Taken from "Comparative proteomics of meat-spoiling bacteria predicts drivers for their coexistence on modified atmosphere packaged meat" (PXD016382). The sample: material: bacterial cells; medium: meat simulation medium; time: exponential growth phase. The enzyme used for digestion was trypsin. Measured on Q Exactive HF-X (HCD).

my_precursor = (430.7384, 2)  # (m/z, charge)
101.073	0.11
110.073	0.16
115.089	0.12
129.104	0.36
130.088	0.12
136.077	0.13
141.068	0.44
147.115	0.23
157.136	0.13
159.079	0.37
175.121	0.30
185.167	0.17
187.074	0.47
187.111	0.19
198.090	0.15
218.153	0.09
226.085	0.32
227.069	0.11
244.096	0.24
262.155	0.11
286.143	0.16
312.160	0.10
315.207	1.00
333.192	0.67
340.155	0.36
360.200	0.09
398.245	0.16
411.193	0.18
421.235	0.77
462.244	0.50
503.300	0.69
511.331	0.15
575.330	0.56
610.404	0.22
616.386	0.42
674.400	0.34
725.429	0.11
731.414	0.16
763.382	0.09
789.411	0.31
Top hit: ADVIM[Oxidation]PAK (99%)
Modified residues: oxidation on M5
Molecular formula: C37H65N9O12S
Mass error: +17.3 ppm
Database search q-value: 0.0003
Order not shown by the fragments: A1-D2
Identified fragments:
101.073	0.11 = ?
110.073	0.16 = ?
115.089	0.12 = ?
129.104	0.36 = y1-18
130.088	0.12 = y1-17
136.077	0.13 = ?
141.068	0.44 = ?
147.115	0.23 = y1
157.136	0.13 = ?
159.079	0.37 = a2
175.121	0.30 = ?
185.167	0.17 = ?
187.074	0.47 = b2
187.111	0.19 = ?
198.090	0.15 = ?
218.153	0.09 = y2
226.085	0.32 = ?
227.069	0.11 = ?
244.096	0.24 = ?
262.155	0.11 = ?
286.143	0.16 = b3
312.160	0.10 = ?
315.207	1.00 = y3
333.192	0.67 = ?
340.155	0.36 = ?
360.200	0.09 = internal-VIM[Oxidation]
398.245	0.16 = y4-64
411.193	0.18 = ?
421.235	0.77 = ?
462.244	0.50 = y4
503.300	0.69 = ?
511.331	0.15 = y5-64
575.330	0.56 = y5
610.404	0.22 = y6-64
616.386	0.42 = ?
674.400	0.34 = y6
725.429	0.11 = y7-64
731.414	0.16 = ?
763.382	0.09 = ?
789.411	0.31 = ?